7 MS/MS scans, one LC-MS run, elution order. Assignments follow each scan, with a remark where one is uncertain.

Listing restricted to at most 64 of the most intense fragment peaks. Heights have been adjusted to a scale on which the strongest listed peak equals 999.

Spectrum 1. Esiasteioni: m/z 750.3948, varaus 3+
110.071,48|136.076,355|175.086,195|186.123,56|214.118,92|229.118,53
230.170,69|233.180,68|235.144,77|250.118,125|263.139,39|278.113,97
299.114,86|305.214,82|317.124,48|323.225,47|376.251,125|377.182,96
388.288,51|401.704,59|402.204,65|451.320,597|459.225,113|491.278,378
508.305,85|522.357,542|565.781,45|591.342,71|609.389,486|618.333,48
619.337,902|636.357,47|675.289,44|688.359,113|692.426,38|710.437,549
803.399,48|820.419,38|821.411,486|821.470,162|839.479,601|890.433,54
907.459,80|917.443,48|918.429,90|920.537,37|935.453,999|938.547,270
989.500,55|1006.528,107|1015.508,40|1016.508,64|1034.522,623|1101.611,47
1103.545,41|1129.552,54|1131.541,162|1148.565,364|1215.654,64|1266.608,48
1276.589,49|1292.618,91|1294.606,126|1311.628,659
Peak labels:
  451.320 y1 +K[TMTpro]
  522.357 y2 +A
  609.389 y3 +S
  710.437 y4 +T
  839.479 y5 +E
  938.547 y6 +V
  1101.611 y7 +Y
  1215.654 y8 +N
  376.251 b1 +[TMTpro]-A
  491.278 b2 +D
  619.337 b3 +Q
  821.411 b4 +W[Oxidation]
  935.453 b5 +N
  1034.522 b6 +V
  1148.565 b7 +N
  1311.628 b8 +Y
  692.426 y4-18
  821.470 y5-18
  920.537 y6-18
  803.399 b4-18
  917.443 b5-18
  918.429 b5-17
  1016.508 b6-18
  1131.541 b7-17
  1294.606 b8-17
  591.342 a3
  907.459 a5
  1006.528 a6
  186.123 int NV-28
  214.118 int NV
  229.118 int VE
  235.144 int YV-28
  250.118 int NY-28
  263.139 int YV
  278.113 int NY
  317.124 int W[Oxidation]N
  377.182 int VNY
  136.076 Imm-Y
  305.214 cleaved tag
Top hit: [TMTpro]-ADQW[Oxidation]NVNYVETSAK[TMTpro], 0.90
Modified residues: a TMTpro tag on the N-terminus, oxidation on W4 and a TMTpro tag on K14; Elemental formula: C87[13C]14H155N21[15N]4O32; Protein match: Ras-related protein Ral-A (Rala, P63322); Precursor neutral mass: 2248.163 Da; Stretches of unproven order: none

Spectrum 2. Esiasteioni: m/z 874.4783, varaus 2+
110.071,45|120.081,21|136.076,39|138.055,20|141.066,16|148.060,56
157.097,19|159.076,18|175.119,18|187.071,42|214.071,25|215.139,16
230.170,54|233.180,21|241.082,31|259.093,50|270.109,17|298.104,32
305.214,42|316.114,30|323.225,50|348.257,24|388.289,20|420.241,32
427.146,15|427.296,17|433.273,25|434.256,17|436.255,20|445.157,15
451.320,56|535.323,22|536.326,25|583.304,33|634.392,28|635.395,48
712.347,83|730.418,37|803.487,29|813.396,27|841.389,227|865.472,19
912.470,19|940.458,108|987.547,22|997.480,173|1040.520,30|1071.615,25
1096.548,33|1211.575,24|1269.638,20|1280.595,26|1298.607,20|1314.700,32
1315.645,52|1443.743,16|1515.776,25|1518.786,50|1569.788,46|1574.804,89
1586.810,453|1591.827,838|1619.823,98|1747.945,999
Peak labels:
  451.320 y1 +K[TMTpro]
  1071.615 y6
  1314.700 y8 +NE
  434.256 b1 +[TMTpro]-E
  1040.520 b6
  865.472 parent-18^2
  1747.945 parent
  305.214 cleaved tag
Top hit: [TMTpro]-ENEVLEAWK[TMTpro] plus a sodium ion in place of a proton (+21.982 Da), site not determined, 0.20 / [TMTpro]-EDYERSRGK[TMTpro], 0.05 / another sequence or form, 0.75
Precursor neutral mass: 1746.942 Da

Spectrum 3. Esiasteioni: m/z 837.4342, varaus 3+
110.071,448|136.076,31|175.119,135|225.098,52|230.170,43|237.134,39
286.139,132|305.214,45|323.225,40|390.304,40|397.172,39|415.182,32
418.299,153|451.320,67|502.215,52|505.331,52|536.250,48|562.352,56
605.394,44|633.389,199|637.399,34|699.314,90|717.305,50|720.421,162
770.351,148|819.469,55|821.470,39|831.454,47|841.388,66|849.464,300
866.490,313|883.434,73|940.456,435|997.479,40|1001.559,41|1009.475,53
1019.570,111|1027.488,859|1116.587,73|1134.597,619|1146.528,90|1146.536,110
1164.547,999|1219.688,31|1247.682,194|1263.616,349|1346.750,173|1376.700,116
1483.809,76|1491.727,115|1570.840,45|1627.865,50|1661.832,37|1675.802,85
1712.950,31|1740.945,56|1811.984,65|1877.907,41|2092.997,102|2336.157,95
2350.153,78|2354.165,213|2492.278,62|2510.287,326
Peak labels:
  175.119 y1 +R
  536.250 y4 +TME
  699.314 y5 +Y
  770.351 y6 +A
  883.434 y7 +L
  940.456 y8 +G
  1027.488 y9 +S
  1164.547 y10 +H
  1263.616 y11 +V
  1376.700 y12 +I
  1491.727 y13 +D
  1661.832 y14 +K[Acetyl]
  1877.907 y16 +SE
  2092.997 y19 +SGA
  418.299 b1 +[TMTpro]-I
  505.331 b2 +S
  562.352 b3 +G
  633.389 b4 +A
  720.421 b5 +S
  849.464 b6 +E
  1019.570 b7 +K[Acetyl]
  1134.597 b8 +D
  1247.682 b9 +I
  1346.750 b10 +V
  1483.809 b11 +H
  1570.840 b12 +S
  1627.865 b13 +G
  1740.945 b14 +L
  1811.984 b15 +A
  1009.475 y9-18
  1146.536 y10-18
  831.454 b6-18
  1001.559 b7-18
  1116.587 b8-18
  390.304 a1
  605.394 a4
  821.470 a6
  1219.688 a9
  1712.950 a14
  2510.287 parent
  225.098 int HS
  237.134 int VH
  286.139 int K[Acetyl]D
  397.172 int EK[Acetyl]D-18
  415.182 int EK[Acetyl]D
  502.215 int SEK[Acetyl]D
  110.071 Imm-H
  136.076 Imm-Y
  305.214 cleaved tag
Top hit: [TMTpro]-ISGASEK[Acetyl]DIVHSGLAYTMER, 0.90
Modified residues: a TMTpro tag on the N-terminus and acetylation on K7; Elemental formula: C102[13C]7H177N27[15N]2O36S; Protein match: Glutamate dehydrogenase 1, mitochondrial (Glud1, P10860); Precursor neutral mass: 2509.281 Da; Stretches of unproven order: T17-E19

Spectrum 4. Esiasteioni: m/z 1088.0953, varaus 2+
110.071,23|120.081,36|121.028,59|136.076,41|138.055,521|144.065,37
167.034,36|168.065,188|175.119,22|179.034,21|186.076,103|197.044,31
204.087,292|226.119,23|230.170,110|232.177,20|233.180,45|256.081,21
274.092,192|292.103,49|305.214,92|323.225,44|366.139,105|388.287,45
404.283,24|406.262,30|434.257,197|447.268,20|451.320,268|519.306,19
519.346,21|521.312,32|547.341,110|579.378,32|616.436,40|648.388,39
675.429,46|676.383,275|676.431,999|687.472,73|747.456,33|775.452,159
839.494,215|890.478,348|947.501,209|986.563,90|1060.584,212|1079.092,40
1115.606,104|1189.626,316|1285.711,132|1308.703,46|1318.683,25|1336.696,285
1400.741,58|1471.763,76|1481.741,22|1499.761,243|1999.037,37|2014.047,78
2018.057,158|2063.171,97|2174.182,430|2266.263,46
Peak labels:
  451.320 y1 +K[TMTpro]
  579.378 y2 +Q
  676.431 y3 +P
  839.494 y4 +Y
  986.563 y5 +F
  1115.606 y6 +E
  1285.711 y8 +GI
  1400.741 y9 +N[Deamidated]
  434.257 b1 +[TMTpro]-E
  547.341 b2 +L
  676.383 b3 +E
  775.452 b4 +V
  890.478 b5 +N[Deamidated]
  947.501 b6 +G
  1060.584 b7 +I
  1189.626 b8 +E
  1336.696 b9 +F
  1499.761 b10 +Y
  1318.683 b9-18
  1481.741 b10-18
  406.262 a1
  519.346 a2
  648.388 a3
  747.456 a4
  1308.703 a9
  1471.763 a10
  1079.092 parent-18^2
  226.119 int PQ
  120.081 Imm-F
  136.076 Imm-Y
  305.214 cleaved tag
Top hit: [TMTpro]-ELEVN[Deamidated]GIEFYPQK[TMTpro], 0.99
Modified residues: a TMTpro tag on the N-terminus, deamidation on N5 and a TMTpro tag on K13; Elemental formula: C88[13C]14H157N17[15N]4O30; Precursor neutral mass: 2174.176 Da; Stretches of unproven order: none

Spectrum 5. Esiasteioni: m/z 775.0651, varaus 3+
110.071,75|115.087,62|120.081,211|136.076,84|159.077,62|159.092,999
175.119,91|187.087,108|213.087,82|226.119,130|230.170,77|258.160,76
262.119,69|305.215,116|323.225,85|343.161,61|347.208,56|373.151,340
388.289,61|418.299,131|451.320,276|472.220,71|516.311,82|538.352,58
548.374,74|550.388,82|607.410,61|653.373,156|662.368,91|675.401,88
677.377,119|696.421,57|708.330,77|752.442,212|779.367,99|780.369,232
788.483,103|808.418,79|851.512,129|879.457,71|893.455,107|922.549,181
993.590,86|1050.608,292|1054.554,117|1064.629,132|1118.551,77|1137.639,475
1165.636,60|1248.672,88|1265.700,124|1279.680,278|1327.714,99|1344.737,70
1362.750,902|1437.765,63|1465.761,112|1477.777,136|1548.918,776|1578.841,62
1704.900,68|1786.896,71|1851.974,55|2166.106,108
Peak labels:
  175.119 y1 +R
  516.311 y4 +EIV
  653.373 y5 +H
  752.442 y6 +V
  851.512 y7 +V
  922.549 y8 +A
  993.590 y9 +A
  1050.608 y10 +G
  1137.639 y11 +S
  1265.700 y12 +Q
  1362.750 y13 +P
  1477.777 y14 +D
  1704.900 y17 +GGI
  1851.974 y18 +F
  373.151 b3 +DAW
  472.220 b4 +V
  1248.672 y12-17
  1344.737 y13-18
  159.077 a2
  213.087 int DP
  226.119 int PQ
  262.119 int FGG
  343.161 int GGID
  110.071 Imm-H
  120.081 Imm-F
  159.092 Imm-W
Top hit: DAWVFGGIDPQSGAAVVHEIVR, 0.99
Modified residues: none; Elemental formula: C105H159N29O31; Protein match: Glutamate carboxypeptidase 2 (Folh1, P70627); Precursor neutral mass: 2322.173 Da; Stretches of unproven order: D1-W3, G6-I8, E19-V21

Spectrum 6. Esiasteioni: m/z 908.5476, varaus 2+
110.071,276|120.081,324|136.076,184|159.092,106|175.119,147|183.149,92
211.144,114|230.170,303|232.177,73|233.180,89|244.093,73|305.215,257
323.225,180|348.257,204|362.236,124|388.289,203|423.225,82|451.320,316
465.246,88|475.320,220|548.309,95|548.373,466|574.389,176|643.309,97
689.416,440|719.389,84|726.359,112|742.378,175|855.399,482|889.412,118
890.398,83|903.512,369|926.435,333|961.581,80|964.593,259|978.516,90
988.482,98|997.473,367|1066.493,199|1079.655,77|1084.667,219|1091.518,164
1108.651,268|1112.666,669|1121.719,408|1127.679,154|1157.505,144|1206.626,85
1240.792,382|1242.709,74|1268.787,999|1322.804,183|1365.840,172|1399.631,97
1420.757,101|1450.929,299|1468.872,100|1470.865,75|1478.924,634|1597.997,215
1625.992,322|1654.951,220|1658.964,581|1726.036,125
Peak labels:
  548.309 y5
  1127.679 y7 +K[TMTpro]F
  1242.709 y8 +D
  362.236 b1 +[TMTpro]-G
  475.320 b2 +L
  574.389 b3 +V
  689.416 b4 +D
  1121.719 b5 +K[TMTpro]
  1268.787 b6 +F
  1365.840 b7 +P
  1478.924 b8 +L
  1625.992 b9 +F
  1240.792 a6
  1450.929 a8
  1597.997 a9
  120.081 Imm-F
  305.215 cleaved tag
Top hit: [TMTpro]-GLVDK[TMTpro]FPLFTA, 0.99
Modified residues: a TMTpro tag on the N-terminus and a TMTpro tag on K5; Elemental formula: C75[13C]14H140N14[15N]4O21; Protein match: Glycerol-3-phosphate dehydrogenase [NAD(+)], cytoplasmic (Gpd1, O35077); Precursor neutral mass: 1815.081 Da; Stretches of unproven order: T10-A11

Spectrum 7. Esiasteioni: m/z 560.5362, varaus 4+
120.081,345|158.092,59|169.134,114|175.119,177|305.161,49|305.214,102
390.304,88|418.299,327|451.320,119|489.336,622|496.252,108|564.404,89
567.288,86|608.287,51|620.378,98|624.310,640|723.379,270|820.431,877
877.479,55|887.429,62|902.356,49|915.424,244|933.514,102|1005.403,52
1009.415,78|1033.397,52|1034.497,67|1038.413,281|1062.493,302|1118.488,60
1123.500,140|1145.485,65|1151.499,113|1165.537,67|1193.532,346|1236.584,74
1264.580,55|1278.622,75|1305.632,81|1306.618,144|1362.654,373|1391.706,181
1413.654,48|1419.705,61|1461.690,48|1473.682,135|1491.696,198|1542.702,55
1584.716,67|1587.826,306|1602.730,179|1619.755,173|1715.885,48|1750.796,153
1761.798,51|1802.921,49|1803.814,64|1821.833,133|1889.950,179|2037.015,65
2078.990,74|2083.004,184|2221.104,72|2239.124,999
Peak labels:
  175.119 y1 +R
  496.252 y4 +SSF
  567.288 y5 +A
  624.310 y6 +G
  723.379 y7 +V
  820.431 y8 +P
  933.514 y9 +L
  1491.696 y13
  1619.755 y14 +Q
  1750.796 y15 +M
  1821.833 y16 +A
  418.299 b1 +[TMTpro]-L
  489.336 b2 +A
  620.378 b3 +M
  915.424 b5 +QE[Cation:Ca]
  1062.493 b6 +F
  1193.532 b7 +M
  1306.618 b8 +I
  1419.705 b9 +L
  158.092 y1-17
  305.161 y2-17
  1473.682 y13-18
  1602.730 y14-17
  1803.814 y16-18
  390.304 a1
  887.429 a5
  1034.497 a6
  1165.537 a7
  1278.622 a8
  1391.706 a9
  2239.124 parent
  120.081 Imm-F
  305.214 cleaved tag
Top hit: [TMTpro]-LAMQEFMILPVGASSFR + a calcium ion in place of two protons (+37.947 Da) (site open), 0.90
Precursor neutral mass: 2238.116 Da

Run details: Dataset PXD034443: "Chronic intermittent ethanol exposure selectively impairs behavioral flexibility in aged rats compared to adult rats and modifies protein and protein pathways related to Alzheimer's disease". This sample is of Rattus norvegicus origin. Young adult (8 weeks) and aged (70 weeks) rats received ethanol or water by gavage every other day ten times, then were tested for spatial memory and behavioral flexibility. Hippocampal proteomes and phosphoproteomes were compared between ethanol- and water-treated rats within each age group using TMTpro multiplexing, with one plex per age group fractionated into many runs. Sample conditions: material: hippocampus; time: young adult (8 weeks old at start); tmt mix: ethanol gavage and water gavage rats; fraction: 20. Proteolysis: trypsin. Instrument | Q Exactive HF.